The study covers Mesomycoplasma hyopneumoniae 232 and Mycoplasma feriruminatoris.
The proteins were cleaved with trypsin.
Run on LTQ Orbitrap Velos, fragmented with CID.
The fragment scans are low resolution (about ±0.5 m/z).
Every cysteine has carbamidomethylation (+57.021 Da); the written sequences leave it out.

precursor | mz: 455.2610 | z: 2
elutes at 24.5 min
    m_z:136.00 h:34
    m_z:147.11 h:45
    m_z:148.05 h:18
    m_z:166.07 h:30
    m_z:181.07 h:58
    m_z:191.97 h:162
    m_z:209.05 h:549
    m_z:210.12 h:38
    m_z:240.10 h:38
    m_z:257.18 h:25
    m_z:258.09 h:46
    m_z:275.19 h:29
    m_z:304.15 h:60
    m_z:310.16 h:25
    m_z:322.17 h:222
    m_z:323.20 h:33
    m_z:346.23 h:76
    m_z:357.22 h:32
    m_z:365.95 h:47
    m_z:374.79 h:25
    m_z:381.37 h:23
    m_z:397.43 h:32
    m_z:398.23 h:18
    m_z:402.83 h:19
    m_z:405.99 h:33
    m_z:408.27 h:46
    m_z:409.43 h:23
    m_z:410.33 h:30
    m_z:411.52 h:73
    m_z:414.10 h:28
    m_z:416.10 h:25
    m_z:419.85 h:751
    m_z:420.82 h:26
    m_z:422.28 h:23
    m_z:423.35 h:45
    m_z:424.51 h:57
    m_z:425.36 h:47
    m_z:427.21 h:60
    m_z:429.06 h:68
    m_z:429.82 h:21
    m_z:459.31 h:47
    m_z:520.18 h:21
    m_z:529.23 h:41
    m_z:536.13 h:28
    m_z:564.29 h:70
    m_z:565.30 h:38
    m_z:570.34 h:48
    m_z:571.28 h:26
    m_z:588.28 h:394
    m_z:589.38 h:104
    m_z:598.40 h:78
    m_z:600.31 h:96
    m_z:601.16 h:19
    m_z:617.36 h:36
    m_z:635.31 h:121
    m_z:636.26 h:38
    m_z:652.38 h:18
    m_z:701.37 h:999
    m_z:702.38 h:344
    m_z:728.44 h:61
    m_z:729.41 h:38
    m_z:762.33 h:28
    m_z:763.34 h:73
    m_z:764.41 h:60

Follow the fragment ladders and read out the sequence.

Precursor record: m/z 455.2610 | charge 2+ | neutral mass 908.507 Da.

y series | from C-terminus | start H2O + H+ (19.018):
y1 147.11: +128.09 = K/Q
y2 275.19: +128.08 = K/Q
y3 346.23: +71.04 = A
y4 459.31: +113.08 = L/I
y5 588.28: +128.97 = E
y6 701.37: +113.09 = L/I
From: last y ion; to: whole peptide (MH+); difference: 208.14 = perhaps A + H (order unknown)

b ions read from the N-terminal end; the starting point is a proton (1.007):
b2 209.05: +208.04 = perhaps A + H (order unknown)
b3 322.17: +113.12 = L/I
b5 564.29: +242.12 = perhaps E + L/I, or K/Q + N (order unknown)
b6 635.31: +71.02 = A
b7 763.34: +128.03 = K/Q
The gap from the last b ion to the whole peptide (MH+, less water) is 128.16, which corresponds to K/Q

These singly charged ions give only part of the sequence: <208.04>LELA(K/Q)(K/Q). L stands for leucine or isoleucine, which have the same mass.

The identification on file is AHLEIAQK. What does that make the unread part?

- AH: calculated 208.096, observed 208.04
Total: 908.508 Da calculated, 908.507 Da from the precursor.

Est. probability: 0.99
Fragment annotation: 147.11 = y1+, 181.07 = a2+, 191.97 = b2-NH3+, 209.05 = b2+, 258.09 = y2-NH3+, 275.19 = y2+, 304.15 = b3-H2O+, 322.17 = b3+, 346.23 = y3+, 419.85 = y7++, 459.31 = y4+, 564.29 = b5+, 570.34 = y5-H2O+, 588.28 = y5+, 589.38 = y5+ 13C, 617.36 = b6-H2O+, 635.31 = b6+, 636.26 = b6+ 13C, 701.37 = y6+, 702.38 = y6+ 13C, 763.34 = b7+